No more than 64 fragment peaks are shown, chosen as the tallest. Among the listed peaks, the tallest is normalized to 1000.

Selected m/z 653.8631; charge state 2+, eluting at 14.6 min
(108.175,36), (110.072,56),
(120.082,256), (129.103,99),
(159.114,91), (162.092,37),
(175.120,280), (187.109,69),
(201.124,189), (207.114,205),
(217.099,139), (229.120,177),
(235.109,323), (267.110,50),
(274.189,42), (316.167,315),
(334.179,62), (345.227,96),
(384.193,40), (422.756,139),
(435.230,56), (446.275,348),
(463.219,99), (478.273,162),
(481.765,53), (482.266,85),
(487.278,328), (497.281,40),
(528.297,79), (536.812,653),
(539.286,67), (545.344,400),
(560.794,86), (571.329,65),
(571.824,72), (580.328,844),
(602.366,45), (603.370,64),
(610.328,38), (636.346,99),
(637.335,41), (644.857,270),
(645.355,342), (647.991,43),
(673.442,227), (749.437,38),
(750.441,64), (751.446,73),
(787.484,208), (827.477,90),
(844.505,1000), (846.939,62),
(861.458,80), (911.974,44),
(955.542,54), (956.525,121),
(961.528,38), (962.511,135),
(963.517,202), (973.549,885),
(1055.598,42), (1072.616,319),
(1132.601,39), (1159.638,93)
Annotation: {"120.08": "F immonium", "159.11": "SV-CO internal", "175.12": "y1", "187.11": "SV internal", "201.12": "VT internal", "207.11": "a2", "217.10": "b2-H2O", "229.12": "VE internal", "235.11": "b2", "274.19": "y2", "316.17": "b3-H2O", "334.18": "b3", "345.23": "y3", "422.76": "y8 2+", "435.23": "a4", "446.28": "y4", "463.22": "b4", "478.27": "y9-H2O 2+", "487.28": "y9 2+", "528.30": "y10-NH3 2+", "536.81": "y10 2+", "545.34": "y5", "571.33": "y11-H2O 2+", "580.33": "y11 2+", "644.86": "precursor-H2O 2+", "645.36": "precursor-NH3 2+", "673.44": "y6", "787.48": "y7", "827.48": "y8-NH3", "844.51": "y8", "861.46": "b8", "955.54": "y9-H2O", "956.53": "y9-NH3", "973.55": "y9", "1055.60": "y10-NH3", "1072.62": "y10", "1132.60": "b11"}
Peptide: FSVEGNKVTAVR - 99%
Modified residues: none; Elemental formula: C57H95N17O18; Monoisotopic mass: 1305.7041 Da; Error: +5.8 ppm; Share of listed intensity explained: 83%; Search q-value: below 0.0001; Observed mass: 1305.712 Da

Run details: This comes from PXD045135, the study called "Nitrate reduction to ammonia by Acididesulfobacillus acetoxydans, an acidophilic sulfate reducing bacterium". Taxon: Acididesulfobacillus acetoxydans. Recorded for this sample: strain: DSM 29876; material: cells; medium: anoxic basal medium with glycerol and yeast extract; time: mid-exponential phase; treatment: sulfate as electron acceptor (20 mM sulfate). Cleavage enzyme: trypsin. Which instrument and fragmentation? Orbitrap Exploris 480 and HCD.